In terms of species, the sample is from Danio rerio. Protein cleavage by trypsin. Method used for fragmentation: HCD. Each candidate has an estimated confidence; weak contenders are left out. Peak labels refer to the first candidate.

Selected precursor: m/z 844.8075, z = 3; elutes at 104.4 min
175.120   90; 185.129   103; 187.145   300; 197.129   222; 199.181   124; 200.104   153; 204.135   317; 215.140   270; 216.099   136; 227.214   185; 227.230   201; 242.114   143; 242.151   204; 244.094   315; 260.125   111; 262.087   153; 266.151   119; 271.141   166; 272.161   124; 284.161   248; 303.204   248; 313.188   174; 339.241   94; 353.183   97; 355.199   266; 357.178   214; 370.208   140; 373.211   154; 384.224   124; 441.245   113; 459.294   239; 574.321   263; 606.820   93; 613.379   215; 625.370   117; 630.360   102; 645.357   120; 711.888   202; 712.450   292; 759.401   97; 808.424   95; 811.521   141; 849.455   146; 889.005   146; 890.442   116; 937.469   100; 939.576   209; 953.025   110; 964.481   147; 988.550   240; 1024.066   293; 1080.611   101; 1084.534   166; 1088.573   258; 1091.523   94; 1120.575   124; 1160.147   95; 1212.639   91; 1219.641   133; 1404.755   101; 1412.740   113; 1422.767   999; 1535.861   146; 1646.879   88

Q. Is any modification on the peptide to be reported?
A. Yes, the peptide carries deamidation on N19.

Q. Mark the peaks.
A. 204.135 y_2 +GK, 303.204 y_3 +V, 459.294 y_5 +GV, 574.321 y_6 +N[Deamidated], 645.357 y_7 +A, 808.424 y_8 +Y, 937.469 y_9 +E, 1084.534 y_10 +F, 1212.639 y_11 +K, 606.820 y_11(2+), 1422.767 y_13 +PI, 711.888 y_13(2+), 1535.861 y_14 +I, 889.005 y_16(2+) +LQ, 953.025 y_17(2+) +Q, 988.550 y_18(2+) +A, 1024.066 y_19(2+) +A, 1080.611 y_20(2+) +L, 215.140 b_2 +LT, 373.211 b_4 +SA, 1404.755 y_13-H2O, 1646.879 y_15-NH3, 197.129 b_2-H2O, 284.161 b_3-H2O, 355.199 b_4-H2O, 187.145 a_2, 185.129 internal AL, 200.104 internal AQ, 242.114 internal TSA-H2O, 242.151 internal QL, 244.094 internal AN[Deamidated]G, 260.125 internal TSA, 271.141 internal AAQ, 272.161 internal SAL, 313.188 internal AQL, 339.241 internal PIK, 370.208 internal QLQ, 384.224 internal LAAQ, 441.245 internal AQLQ

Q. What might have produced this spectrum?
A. LTSALAAQLQIPIKFEYAN[Deamidated]GVVGK
How sure: 0.99
Runners-up: -

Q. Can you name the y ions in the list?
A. y2, y3, y5, y6, y7, y8, y9, y10, y11, y13, y14, y16, y17, y18, y19 and y20.

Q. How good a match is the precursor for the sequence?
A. By calculation the m/z is 844.8073, which means an error of +0.3 ppm.

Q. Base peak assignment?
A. The peak at m/z 1422.767 is assigned to y_13, which represents the last 13 residues (PIKFEYANGVVGK), charge 1+.

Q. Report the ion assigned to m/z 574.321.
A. The signal at m/z 574.321 corresponds to y_6, namely the last 6 residues (NGVVGK), charge 1+.